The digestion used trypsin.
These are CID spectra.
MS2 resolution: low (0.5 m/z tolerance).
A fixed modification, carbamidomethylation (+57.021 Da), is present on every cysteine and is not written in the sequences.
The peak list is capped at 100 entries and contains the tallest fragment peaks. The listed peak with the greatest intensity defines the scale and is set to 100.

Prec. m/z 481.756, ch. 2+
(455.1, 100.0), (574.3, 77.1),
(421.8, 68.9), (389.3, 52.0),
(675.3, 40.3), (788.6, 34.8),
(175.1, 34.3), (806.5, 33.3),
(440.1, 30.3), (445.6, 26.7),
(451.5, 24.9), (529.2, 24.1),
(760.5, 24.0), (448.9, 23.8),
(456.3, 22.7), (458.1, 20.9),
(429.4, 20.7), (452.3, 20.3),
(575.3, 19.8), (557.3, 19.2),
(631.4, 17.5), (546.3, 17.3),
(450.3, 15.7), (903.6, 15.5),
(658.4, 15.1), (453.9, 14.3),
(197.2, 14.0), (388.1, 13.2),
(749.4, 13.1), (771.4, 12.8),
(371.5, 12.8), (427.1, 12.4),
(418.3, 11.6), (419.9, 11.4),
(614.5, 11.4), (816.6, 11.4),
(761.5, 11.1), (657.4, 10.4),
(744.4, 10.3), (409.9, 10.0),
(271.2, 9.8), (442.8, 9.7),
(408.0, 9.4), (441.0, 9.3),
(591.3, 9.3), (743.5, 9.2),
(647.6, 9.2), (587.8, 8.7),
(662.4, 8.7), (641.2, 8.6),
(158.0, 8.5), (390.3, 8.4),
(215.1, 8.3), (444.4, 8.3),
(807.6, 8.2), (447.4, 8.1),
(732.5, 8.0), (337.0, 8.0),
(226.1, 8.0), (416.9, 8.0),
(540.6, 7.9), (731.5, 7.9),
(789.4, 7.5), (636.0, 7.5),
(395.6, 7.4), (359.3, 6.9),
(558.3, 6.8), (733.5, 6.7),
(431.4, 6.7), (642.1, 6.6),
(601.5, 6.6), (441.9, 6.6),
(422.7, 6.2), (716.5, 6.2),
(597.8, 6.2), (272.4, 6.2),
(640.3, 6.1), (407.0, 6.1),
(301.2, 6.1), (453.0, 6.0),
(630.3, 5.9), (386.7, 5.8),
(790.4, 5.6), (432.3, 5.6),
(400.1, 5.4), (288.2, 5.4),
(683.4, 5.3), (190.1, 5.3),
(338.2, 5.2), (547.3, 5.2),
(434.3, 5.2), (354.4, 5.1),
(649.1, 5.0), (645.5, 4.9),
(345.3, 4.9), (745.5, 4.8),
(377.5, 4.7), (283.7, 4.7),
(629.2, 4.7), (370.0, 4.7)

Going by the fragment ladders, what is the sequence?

The neutral mass is 961.497 Da for the 2+ precursor at m/z 481.756.

Take water plus a proton (19.018) as the start and read the y series from the C-terminus:
y1 175.1: +156.1 = R
y2 288.2: +113.1 = L/I
y3 389.3: +101.1 = T
y? 575.3: +186.0 = maybe W, or A + D, or E + G, or S + V; order not shown
y? 662.4: +87.1 = S
y? 749.4: +87.0 = S
y? 806.5: +57.1 = G
Gap from the last y ion to MH+: 156.0 = R

Reading from the N-terminal end, the b series starts at a proton (1.007):
b? 301.2: +300.2 = maybe H + Y, or N + W; order not shown
b? 574.3: +273.1 = maybe C(+57.02) + L/I, or S + W; order not shown
b? 675.3: +101.0 = T
b? 788.6: +113.3 = L/I
The last b ion falls 155.9 short of MH+ minus water, which corresponds to R

The steps fix RGSS{186.0}TLR, where a mass stands for residues that they leave open. Mass does not tell L from I, so L stands for either.

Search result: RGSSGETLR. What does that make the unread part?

- GE: calculated 186.064, observed 186.0
Total: 961.494 Da calculated, 961.497 Da from the precursor.

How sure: very high
Peak assignments:
175.1  y_1
197.2  b_2-NH3
271.2  y_2-NH3
288.2  y_2
301.2  b_3
389.3  y_3
390.3  y_3 iso1
557.3  b_6-NH3
574.3  b_6
575.3  y_5
645.5  y_6-NH3
657.4  b_7-H2O
658.4  b_7-NH3
662.4  y_6
675.3  b_7
731.5  y_7-H2O
749.4  y_7
771.4  b_8-NH3
788.6  b_8
806.5  y_8
807.6  y_8 iso1